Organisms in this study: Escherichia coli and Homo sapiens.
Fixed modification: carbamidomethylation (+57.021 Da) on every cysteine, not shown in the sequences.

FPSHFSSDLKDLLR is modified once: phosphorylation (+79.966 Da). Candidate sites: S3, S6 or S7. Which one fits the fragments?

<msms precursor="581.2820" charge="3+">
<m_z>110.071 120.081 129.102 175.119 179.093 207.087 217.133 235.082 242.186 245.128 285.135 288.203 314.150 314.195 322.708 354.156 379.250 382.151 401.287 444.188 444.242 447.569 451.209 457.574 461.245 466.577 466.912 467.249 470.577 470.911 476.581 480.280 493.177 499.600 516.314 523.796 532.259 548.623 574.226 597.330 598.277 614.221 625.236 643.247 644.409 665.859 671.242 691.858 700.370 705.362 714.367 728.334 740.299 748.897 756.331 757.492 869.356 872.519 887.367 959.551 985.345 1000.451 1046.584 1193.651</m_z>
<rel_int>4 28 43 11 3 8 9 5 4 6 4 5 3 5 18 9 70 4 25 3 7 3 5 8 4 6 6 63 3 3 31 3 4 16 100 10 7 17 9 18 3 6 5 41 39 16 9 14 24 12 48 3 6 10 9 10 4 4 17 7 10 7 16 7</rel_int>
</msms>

Judged by y10++ at 597.330, y11++ at 665.859 and y9+ at 1046.584, the fit is to S3 and not to S6. Looking at y10++ at 597.330, y11++ at 665.859 and y9+ at 1046.584, the match is with S3, not with S7. The modification is assigned to S3: FPS[+79.9663]HFSSDLKDLLR.

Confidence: very strong
Peaks accounted for:
y4+: 516.314
y6++: 379.250
y5+: 644.409
immonium F: 120.081
y3+: 401.287
y12-H3PO4++: 700.370
y5++: 322.708
y10++: 597.330
b8-H3PO4+: 887.367
precursor-H3PO4+++: 548.623
y11++: 665.859
y9+: 1046.584
y1+: 175.119
b8+: 985.345
y13-H3PO4++: 748.897
y9++: 523.796
y6+: 757.492
a2+: 217.133
y13+++: 532.259
y10+: 1193.651
y8+: 959.551
y11+++: 444.242
b9-H3PO4+: 1000.451
b2+: 245.128
y5-NH3++: 314.195
b4-H3PO4+: 451.209
y2+: 288.203
int LK: 242.186
y7+: 872.519
int HF: 285.135
immonium H: 110.071
b8++: 493.177
b5-H3PO4+: 598.277
y8++: 480.280
b3-H3PO4+: 314.150
b8-H3PO4++: 444.188